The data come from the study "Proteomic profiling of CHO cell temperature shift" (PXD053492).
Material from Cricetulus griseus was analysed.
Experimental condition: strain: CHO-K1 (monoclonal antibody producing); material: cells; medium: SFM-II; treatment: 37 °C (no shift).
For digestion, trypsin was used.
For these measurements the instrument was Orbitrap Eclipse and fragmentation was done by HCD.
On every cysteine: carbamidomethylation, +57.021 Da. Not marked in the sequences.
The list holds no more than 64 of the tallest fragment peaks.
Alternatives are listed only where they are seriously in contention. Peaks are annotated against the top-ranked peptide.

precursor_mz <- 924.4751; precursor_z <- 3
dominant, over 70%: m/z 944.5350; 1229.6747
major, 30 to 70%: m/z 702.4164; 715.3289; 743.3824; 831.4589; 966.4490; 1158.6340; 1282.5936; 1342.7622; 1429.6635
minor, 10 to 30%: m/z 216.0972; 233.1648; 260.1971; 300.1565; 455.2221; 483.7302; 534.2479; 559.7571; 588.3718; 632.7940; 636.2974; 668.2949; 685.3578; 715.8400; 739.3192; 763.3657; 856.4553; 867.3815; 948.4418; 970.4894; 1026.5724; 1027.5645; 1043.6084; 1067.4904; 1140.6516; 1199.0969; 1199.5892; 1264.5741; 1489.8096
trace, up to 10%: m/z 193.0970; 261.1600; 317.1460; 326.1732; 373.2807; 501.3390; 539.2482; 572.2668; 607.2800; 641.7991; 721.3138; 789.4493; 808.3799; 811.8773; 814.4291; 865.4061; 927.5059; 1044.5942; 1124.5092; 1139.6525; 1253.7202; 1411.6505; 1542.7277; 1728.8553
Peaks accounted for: 260.1971: y2; 373.2807: y3; 501.3390: y4; 588.3718: y5; 702.4164: y6; 831.4589: y7; 944.5350: y8; 1043.6084: y9; 1158.6340: y10; 1229.6747: y11; 1342.7622: y12; 1489.8096: y13; 539.2482: b6; 668.2949: b7; 739.3192: b8; 867.3815: b9; 966.4490: b10; 1067.4904: b11; 1282.5936: b13; 1429.6635: b14; 1542.7277: b15; 814.4291: y7-NH3; 927.5059: y8-NH3; 1026.5724: y9-NH3; 721.3138: b8-H2O; 948.4418: b10-H2O; 1264.5741: b13-H2O; 1411.6505: b14-H2O; 216.0972: internal SQ; 233.1648: internal FI-CO; 261.1600: internal FI; 300.1565: internal IAD; 317.1460: internal TSQ
Putative peptide: TGPPGEEAQVTSQFIADVLENSQIIK, 0.99
Modifications: none; Elemental formula: C121H195N31O43; Share of listed intensity explained: 67%; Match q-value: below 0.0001; Taxon: Cricetulus griseus; Stretches of unproven order: T1-E6, S12-Q13, I25-K26